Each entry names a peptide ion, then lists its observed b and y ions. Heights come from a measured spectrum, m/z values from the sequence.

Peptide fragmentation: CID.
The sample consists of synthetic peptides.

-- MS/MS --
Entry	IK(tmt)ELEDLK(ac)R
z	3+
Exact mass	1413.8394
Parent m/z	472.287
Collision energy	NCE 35
m/z        Intensität Zuordnung
173.116    0.01       y2²⁺
175.119    0.16       y1
229.658    0.04       y3²⁺
236.178    0.06       b2²⁺
287.171    0.05       y4²⁺
300.700    0.24       b3²⁺
345.224    0.24       y2
351.693    0.05       y5²⁺
357.242    0.51       b4²⁺
408.235    0.39       y6²⁺
421.763    0.39       b5²⁺
458.309    0.36       y3
479.276    0.05       b6²⁺
535.818    0.10       b7²⁺
573.336    0.68       y4
600.392    0.77       b3
620.871    0.16       b8²⁺
651.385    0.16       y8²⁺
702.378    1.00       y5
713.476    0.07       b4
815.462    0.08       y6
842.518    0.02       b5
944.505    0.02       y7

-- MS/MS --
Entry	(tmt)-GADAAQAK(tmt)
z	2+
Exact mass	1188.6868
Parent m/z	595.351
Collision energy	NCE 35
m/z        Intensität Zuordnung
287.192    0.05       b1
358.229    0.05       b2
376.276    0.23       y1
447.313    0.18       y2
473.256    1.00       b3
544.293    0.13       b4
575.371    0.11       y3
615.330    0.06       b5
646.409    0.12       y4
717.446    0.85       y5
743.389    0.18       b6
814.426    0.13       b7
832.473    0.16       y6
903.510    0.04       y7

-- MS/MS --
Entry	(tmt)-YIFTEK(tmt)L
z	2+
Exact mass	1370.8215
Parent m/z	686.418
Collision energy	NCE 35
m/z        Intensität Zuordnung
393.234    0.82       b1
489.360    0.54       y2
490.305    0.16       y6²⁺
506.318    0.60       b2
618.402    0.19       y3
620.871    0.56       b6²⁺
653.386    0.31       b3
719.450    0.46       y4
754.434    0.17       b4
866.518    1.00       y5
883.476    0.36       b5
979.603    0.71       y6

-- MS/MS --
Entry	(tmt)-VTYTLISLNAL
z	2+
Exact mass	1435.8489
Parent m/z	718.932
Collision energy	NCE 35
m/z        Intensität Zuordnung
317.182    0.10       y3
517.298    0.25       y5
593.350    0.10       b3
630.382    0.15       y6
807.481    0.20       b5
844.514    0.15       y8
920.565    1.00       b6
1007.597   0.20       b7
1120.682   0.20       b8

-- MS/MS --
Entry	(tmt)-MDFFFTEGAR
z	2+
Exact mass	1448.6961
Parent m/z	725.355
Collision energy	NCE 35
m/z        Intensität Zuordnung
303.178    0.27       y3
361.211    0.15       b1
432.220    0.03       y4
476.238    0.93       b2
533.268    0.06       y5
623.306    0.18       b3
680.336    0.12       y6
770.374    0.34       b4
827.405    0.16       y7
917.443    0.28       b5
974.473    1.00       y8
1018.491   0.13       b6
1089.500   0.27       y9
1147.533   0.31       b7
1204.555   0.11       b8
1275.592   0.13       b9

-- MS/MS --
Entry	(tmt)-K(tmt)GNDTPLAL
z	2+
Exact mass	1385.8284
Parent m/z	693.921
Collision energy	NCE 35
m/z        Intensität Zuordnung
413.276    0.05       y4
437.263    0.89       b4²⁺
487.787    0.24       b5²⁺
514.324    0.21       y5
536.314    0.09       b6²⁺
587.428    0.02       b1
592.856    0.84       b7²⁺
628.374    1.00       b8²⁺
758.492    0.01       b3
873.519    0.18       b4
974.567    0.16       b5

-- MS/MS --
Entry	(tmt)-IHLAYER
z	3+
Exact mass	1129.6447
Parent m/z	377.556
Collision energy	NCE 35
m/z        Intensität Zuordnung
175.119    0.06       y1
240.660    0.30       b2²⁺
297.202    0.41       b3²⁺
304.162    0.05       y2
326.177    0.16       y5²⁺
332.721    0.27       b4²⁺
343.254    0.14       b1
394.706    0.02       y6²⁺
414.252    0.03       b5²⁺
467.225    0.64       y3
478.774    0.05       b6²⁺
480.313    1.00       b2
538.262    0.77       y4
593.397    0.02       b3
651.346    0.13       y5
664.434    0.02       b4

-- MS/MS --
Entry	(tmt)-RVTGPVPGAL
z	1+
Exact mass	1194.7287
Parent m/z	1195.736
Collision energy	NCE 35
m/z        Intensität Zuordnung
357.213    0.16       y4
386.271    0.29       b1
485.340    0.10       b2
553.334    0.03       y6
586.387    0.17       b3
610.356    0.06       y7
643.409    0.21       b4
711.404    0.09       y8
740.462    0.18       b5
810.472    0.10       y9
839.530    0.89       b6
936.583    0.08       b7
993.604    0.52       b8
1064.641   1.00       b9

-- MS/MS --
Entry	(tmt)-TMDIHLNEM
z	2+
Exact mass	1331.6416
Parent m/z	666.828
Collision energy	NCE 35
m/z        Intensität Zuordnung
279.101    0.03       y2
331.218    0.01       b1
393.144    0.06       y3
414.218    0.40       b5²⁺
462.258    0.02       b2
470.760    0.21       b6²⁺
501.723    0.01       y8²⁺
506.228    0.05       y4
527.781    0.66       b7²⁺
577.285    0.65       b3
592.303    1.00       b8²⁺
643.287    0.15       y5
690.369    0.24       b4
756.371    0.33       y6
827.428    0.30       b5
940.512    0.31       b6
1054.555   0.02       b7

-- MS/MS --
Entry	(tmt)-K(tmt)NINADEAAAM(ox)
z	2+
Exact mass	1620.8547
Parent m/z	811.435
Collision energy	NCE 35
m/z        Intensität Zuordnung
308.127    0.01       y3
379.165    0.01       y4
500.321    0.02       b5²⁺
508.207    0.02       y5
557.835    0.45       b6²⁺
587.428    0.03       b1
622.356    0.22       b7²⁺
623.234    0.04       y6
657.875    0.46       b8²⁺
693.393    0.98       b9²⁺
694.271    0.17       y7
701.471    0.04       b2
728.912    1.00       b10²⁺
928.598    0.03       b4
999.635    0.03       b5
1114.662   0.06       b6
1243.705   0.04       b7
1314.742   0.05       b8
1385.779   0.04       b9

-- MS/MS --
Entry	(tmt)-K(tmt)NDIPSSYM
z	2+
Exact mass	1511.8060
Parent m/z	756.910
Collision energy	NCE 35
m/z        Intensität Zuordnung
313.122    0.02       y2
400.154    0.05       y3
465.295    0.22       b4²⁺
487.186    0.01       y4
513.821    0.07       b5²⁺
557.337    0.18       b6²⁺
584.238    0.39       y5
587.428    0.08       b1
600.853    0.29       b7²⁺
682.385    0.35       b8²⁺
697.323    0.47       y6
701.471    0.04       b2
816.498    1.00       b3
929.582    0.65       b4
1113.667   0.02       b6
1200.699   0.02       b7

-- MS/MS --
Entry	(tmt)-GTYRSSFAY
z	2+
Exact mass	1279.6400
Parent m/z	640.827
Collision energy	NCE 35
m/z        Intensität Zuordnung
182.081    0.02       y1
253.118    0.07       y2
287.192    0.04       b1
354.206    0.17       b4²⁺
388.239    0.10       b2
397.722    0.07       b5²⁺
400.187    0.01       y3
441.238    0.13       b6²⁺
487.219    0.01       y4
497.735    0.12       y8²⁺
514.772    0.43       b7²⁺
550.290    1.00       b8²⁺
551.303    0.14       b3
574.251    0.02       y5
707.404    0.03       b4
730.352    0.04       y6
794.436    0.01       b5
881.468    0.07       b6
893.415    0.07       y7
994.463    0.09       y8
1028.536   0.07       b7
1099.573   0.06       b8

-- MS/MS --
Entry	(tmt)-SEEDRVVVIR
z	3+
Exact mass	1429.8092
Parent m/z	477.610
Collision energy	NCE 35
m/z        Intensität Zuordnung
175.119    0.11       y1
288.203    0.02       y2
317.202    0.01       b1
371.258    1.00       y6²⁺
387.271    0.12       y3
423.711    0.22       b5²⁺
428.772    0.89       y7²⁺
446.245    0.56       b2
473.246    0.01       b6²⁺
486.340    0.10       y4
493.293    0.16       y8²⁺
522.780    0.04       b7²⁺
572.314    0.38       b8²⁺
575.287    0.57       b3
585.408    0.13       y5
628.856    0.41       b9²⁺
690.314    0.26       b4

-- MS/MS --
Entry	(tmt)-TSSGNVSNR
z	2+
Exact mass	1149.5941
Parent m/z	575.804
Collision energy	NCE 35
m/z        Intensität Zuordnung
175.119    0.29       y1
238.135    0.05       y4²⁺
289.162    0.05       y2
295.156    0.01       y5²⁺
323.667    0.01       y6²⁺
331.218    0.37       b1
376.194    0.16       y3
410.699    0.11       y8²⁺
418.250    0.21       b2
475.262    0.16       y4
505.282    0.18       b3
562.303    0.18       b4
589.305    0.04       y5
646.327    0.21       y6
676.346    0.84       b5
733.359    0.36       y7
775.415    1.00       b6
820.391    0.87       y8
862.447    0.50       b7
976.490    0.90       b8